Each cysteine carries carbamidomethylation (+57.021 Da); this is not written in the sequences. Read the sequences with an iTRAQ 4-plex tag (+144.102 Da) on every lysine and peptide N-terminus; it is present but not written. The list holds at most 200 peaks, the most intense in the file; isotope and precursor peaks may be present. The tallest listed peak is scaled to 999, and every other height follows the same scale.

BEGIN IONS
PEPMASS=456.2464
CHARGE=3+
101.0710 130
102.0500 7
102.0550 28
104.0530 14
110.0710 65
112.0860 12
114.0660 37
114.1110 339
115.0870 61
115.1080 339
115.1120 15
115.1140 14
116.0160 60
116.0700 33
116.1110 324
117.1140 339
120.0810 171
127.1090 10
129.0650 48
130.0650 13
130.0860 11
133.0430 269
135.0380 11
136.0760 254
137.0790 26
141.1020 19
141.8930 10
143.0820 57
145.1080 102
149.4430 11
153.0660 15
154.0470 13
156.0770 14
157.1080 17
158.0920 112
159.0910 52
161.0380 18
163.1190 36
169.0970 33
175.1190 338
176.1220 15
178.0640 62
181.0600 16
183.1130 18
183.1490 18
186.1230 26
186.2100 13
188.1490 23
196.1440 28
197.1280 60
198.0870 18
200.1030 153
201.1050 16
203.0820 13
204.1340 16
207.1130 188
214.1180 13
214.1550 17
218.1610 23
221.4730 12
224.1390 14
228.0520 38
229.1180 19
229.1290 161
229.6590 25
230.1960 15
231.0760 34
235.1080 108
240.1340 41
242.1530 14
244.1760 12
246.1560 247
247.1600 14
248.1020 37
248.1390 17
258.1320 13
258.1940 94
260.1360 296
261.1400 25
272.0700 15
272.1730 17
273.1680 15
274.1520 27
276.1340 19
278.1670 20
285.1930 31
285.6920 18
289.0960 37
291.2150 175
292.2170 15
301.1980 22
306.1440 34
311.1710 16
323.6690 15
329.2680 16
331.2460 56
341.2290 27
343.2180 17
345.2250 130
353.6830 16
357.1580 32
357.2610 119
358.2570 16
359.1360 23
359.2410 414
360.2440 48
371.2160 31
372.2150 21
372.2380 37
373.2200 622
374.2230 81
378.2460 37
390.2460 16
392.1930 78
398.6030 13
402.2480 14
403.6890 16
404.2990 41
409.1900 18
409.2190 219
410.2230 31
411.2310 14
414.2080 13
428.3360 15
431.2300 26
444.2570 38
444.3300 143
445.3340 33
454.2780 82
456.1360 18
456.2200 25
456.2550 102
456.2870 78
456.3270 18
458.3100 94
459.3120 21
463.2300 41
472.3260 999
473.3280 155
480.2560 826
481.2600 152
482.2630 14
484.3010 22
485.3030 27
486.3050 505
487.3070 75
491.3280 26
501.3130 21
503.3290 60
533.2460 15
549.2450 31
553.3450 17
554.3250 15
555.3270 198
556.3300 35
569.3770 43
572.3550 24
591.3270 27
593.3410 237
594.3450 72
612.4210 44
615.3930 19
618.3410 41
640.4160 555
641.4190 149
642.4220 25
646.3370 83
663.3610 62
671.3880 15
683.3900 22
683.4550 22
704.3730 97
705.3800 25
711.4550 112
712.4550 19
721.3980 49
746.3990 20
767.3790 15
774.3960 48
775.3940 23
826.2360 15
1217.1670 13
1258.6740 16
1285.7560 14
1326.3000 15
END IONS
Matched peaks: y4 = 480.2560, b2 = 373.2200, b3 = 486.3050, reporter ion = 115.1080, reporter ion = 114.1110, reporter ion = 117.1140, y1 = 175.1190, reporter ion = 116.1110, b1 = 260.1360, imm. C(cam) = 133.0430, imm. Y = 136.0760, y2 = 246.1560, y5 = 593.3410, y3 = 409.2190, AY-CO internal = 207.1130, y2-NH3 = 229.1290, y4 M+1 = 481.2600, a2 = 345.2250, imm. Q = 101.0710, y1-NH3 = 158.0920, AY internal = 235.1080, tag ion = 145.1080, y6-NH3 = 704.3730, a3 = 458.3100, b4 = 646.3370, b2 M+1 = 374.2230, y3-NH3 = 392.1930, b3 M+1 = 487.3070, y5 M+1 = 594.3450, y6 = 721.3980, b5 = 774.3960, y4-NH3 = 463.2300, a4 = 618.3410, CQ internal = 289.0960, AYA internal = 306.1440, y3 M+1 = 410.2230, imm. Y M+1 = 137.0790, b1 M+1 = 261.1400, y6-NH3 M+1 = 705.3800, b5 M+1 = 775.3940, a3 M+1 = 459.3120, a5 = 746.3990, y1-H2O = 157.1080, y1 M+1 = 176.1220, reporter ion = 115.1120, reporter ion = 115.1140, y4 M+2 = 482.2630, y2 M+1 = 247.1600, imm. R-NH3 = 112.0860
Proposed peptide: DIICQIAYAR, 0.99
Modified residues: only the fixed ones
Backbone bonds with an ion: 9 of 9
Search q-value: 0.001
Neutral mass: 1365.717 Da

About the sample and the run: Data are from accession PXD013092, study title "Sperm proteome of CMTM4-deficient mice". Sample origin: Mus musculus. Conditions of this sample: material: sperm; itraq mix: Cmtm4 knockout and wild type. Enzyme used for proteolysis: trypsin. The spectra were recorded on Q Exactive.